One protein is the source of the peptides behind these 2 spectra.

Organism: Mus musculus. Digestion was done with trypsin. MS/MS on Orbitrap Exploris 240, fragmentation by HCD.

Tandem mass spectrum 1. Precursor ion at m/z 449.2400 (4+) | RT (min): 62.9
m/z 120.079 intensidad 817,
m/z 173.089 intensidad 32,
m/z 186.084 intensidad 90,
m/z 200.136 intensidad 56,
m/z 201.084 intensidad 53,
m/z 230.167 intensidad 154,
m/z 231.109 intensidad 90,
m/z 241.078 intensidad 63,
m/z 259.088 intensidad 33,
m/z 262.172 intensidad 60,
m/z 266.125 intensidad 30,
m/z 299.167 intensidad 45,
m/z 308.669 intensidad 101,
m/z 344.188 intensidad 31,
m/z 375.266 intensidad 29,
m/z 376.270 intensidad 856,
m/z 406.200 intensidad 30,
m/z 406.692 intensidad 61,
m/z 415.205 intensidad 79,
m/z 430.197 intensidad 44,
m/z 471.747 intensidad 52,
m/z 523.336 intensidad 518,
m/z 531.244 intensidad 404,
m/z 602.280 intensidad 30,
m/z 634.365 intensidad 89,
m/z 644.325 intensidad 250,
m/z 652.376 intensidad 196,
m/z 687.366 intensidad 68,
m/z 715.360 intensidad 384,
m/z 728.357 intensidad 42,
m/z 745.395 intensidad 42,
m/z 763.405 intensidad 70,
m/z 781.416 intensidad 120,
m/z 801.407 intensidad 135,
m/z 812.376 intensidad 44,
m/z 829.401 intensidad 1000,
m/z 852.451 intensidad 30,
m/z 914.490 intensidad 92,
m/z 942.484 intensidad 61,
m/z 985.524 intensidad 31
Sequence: TGRTDIANLAEEFK[+229.1629] (confident, 99%)
Ions assigned:
ion	m/z
Imm-F	120.079
AE-CO internal	173.089
AN internal	186.084
AE internal	201.084
whole tag	230.167
EE-H2O internal	241.078
EE internal	259.088
y2(2+)	262.172
b5(2+)	266.125
IAN internal	299.167
y1	376.270
b8-H2O(2+)	406.200
b8-NH3(2+)	406.692
b8(2+)	415.205
GRTD internal	430.197
b9(2+)	471.747
y2	523.336
b5	531.244
y3-H2O	634.365
b6	644.325
y3	652.376
a7	687.366
b7	715.360
y4-H2O	763.405
y4	781.416
a8	801.407
b8-NH3	812.376
b8	829.401
y5	852.451
a9	914.490
b9	942.484

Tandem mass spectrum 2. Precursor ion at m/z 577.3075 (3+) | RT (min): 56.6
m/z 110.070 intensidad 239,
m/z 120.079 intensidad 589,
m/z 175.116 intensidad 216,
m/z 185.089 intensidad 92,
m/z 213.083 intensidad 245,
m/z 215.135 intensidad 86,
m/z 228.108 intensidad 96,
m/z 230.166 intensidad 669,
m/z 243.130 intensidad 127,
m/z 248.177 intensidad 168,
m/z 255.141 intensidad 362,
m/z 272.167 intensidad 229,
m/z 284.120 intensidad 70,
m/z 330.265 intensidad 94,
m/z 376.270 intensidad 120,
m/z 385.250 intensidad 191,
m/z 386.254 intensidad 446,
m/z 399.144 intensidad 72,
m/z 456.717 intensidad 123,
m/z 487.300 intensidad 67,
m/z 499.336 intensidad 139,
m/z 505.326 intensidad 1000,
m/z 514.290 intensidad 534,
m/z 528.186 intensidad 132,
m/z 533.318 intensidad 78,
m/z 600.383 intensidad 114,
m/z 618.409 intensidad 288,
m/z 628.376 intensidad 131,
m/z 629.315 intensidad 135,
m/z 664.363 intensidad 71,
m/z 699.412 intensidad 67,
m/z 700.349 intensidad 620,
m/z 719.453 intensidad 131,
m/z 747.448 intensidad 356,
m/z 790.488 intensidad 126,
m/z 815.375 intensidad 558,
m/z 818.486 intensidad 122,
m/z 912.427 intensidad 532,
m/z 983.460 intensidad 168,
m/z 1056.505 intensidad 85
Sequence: FK[+229.1629]LEAPDADELPR (confident, 99%)
Ions assigned:
ion	m/z
Imm-F	120.079
y1	175.116
PD-CO internal	185.089
PD internal	213.083
LE-CO internal	215.135
whole tag	230.166
LE internal	243.130
y2-NH3	255.141
y2	272.167
APD internal	284.120
y3	385.250
PDAD internal	399.144
y8(2+)	456.717
b2	505.326
y4	514.290
PDADE internal	528.186
K[+229.1629]LE internal	600.383
b3	618.409
y5	629.315
y6	700.349
a4	719.453
b4	747.448
a5	790.488
y7	815.375
b5	818.486
y8	912.427
y9	983.460

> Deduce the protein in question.
Aconitate hydratase, mitochondrial (Aco2, Q99KI0).

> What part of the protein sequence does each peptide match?
TGRTDIANLAEEFK (310-323), FKLEAPDADELPR (522-534).

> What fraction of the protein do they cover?
They cover 3% of the protein, 27 of its 780 residues.